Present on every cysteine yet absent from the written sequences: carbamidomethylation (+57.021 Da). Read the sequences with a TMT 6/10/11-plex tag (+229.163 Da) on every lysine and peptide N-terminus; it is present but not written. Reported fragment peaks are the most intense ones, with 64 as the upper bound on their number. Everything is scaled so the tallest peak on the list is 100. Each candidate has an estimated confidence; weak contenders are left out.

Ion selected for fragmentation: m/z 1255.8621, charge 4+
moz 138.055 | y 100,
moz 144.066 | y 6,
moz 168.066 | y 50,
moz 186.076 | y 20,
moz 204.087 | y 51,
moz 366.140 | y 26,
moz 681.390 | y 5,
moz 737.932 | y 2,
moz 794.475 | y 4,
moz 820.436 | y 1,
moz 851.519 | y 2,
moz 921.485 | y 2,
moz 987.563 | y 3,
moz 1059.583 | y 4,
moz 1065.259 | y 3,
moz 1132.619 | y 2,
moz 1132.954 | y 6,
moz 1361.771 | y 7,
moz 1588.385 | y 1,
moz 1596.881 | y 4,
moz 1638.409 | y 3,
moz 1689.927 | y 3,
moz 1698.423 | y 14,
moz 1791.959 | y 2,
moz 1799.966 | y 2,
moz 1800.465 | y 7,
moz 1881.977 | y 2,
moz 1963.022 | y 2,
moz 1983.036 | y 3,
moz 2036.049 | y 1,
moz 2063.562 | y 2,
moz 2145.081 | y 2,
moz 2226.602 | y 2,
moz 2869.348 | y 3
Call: LSLHRPALEDLLLGSEAN(+1825.66)LTCTLTGLR picked at isotope +2 (0.90)
Chemical formula: C206[13C]4H354N43[15N]O93S
Theoretical neutral mass: 5017.4149 Da
Share of listed intensity explained: 90%
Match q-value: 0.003
Measured neutral mass: 5019.419 Da (M+2 peak)
Assignments:
moz 138.055 | y 100 | ann HexNAc fragment,
moz 144.066 | y 6 | ann HexNAc fragment,
moz 168.066 | y 50 | ann HexNAc-2H2O,
moz 186.076 | y 20 | ann HexNAc-H2O,
moz 204.087 | y 51 | ann HexNAc,
moz 366.140 | y 26 | ann HexHexNAc,
moz 681.390 | y 5 | ann b10^2,
moz 737.932 | y 2 | ann b11^2,
moz 794.475 | y 4 | ann b12^2,
moz 820.436 | y 1 | ann y7,
moz 851.519 | y 2 | ann n/a,
moz 921.485 | y 2 | ann y8,
moz 987.563 | y 3 | ann b16^2,
moz 1059.583 | y 4 | ann n/a,
moz 1065.259 | y 3 | ann n/a,
moz 1132.619 | y 2 | ann Y1^3,
moz 1132.954 | y 6 | ann Y1^3 M+1,
moz 1361.771 | y 7 | ann b10,
moz 1588.385 | y 1 | ann n/a,
moz 1596.881 | y 4 | ann Y0^2,
moz 1638.409 | y 3 | ann n/a,
moz 1689.927 | y 3 | ann n/a,
moz 1698.423 | y 14 | ann Y1^2,
moz 1791.959 | y 2 | ann n/a,
moz 1799.966 | y 2 | ann Y2^2,
moz 1800.465 | y 7 | ann Y2^2 M+1,
moz 1881.977 | y 2 | ann n/a,
moz 1963.022 | y 2 | ann n/a,
moz 1983.036 | y 3 | ann n/a,
moz 2036.049 | y 1 | ann n/a,
moz 2063.562 | y 2 | ann n/a,
moz 2145.081 | y 2 | ann n/a,
moz 2226.602 | y 2 | ann n/a,
moz 2869.348 | y 3 | ann n/a

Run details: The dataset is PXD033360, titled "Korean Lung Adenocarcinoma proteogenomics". Source species: Homo sapiens. Sample conditions: material: lung tissue; clinical group: never-smoker lung adenocarcinoma without EGFR or ALK alteration; extract: tryptic peptides, high-pH reversed-phase fraction, global proteome; fraction: 10. The protease used was trypsin. Mass spectrometer: Q Exactive. Fragmentation method: HCD.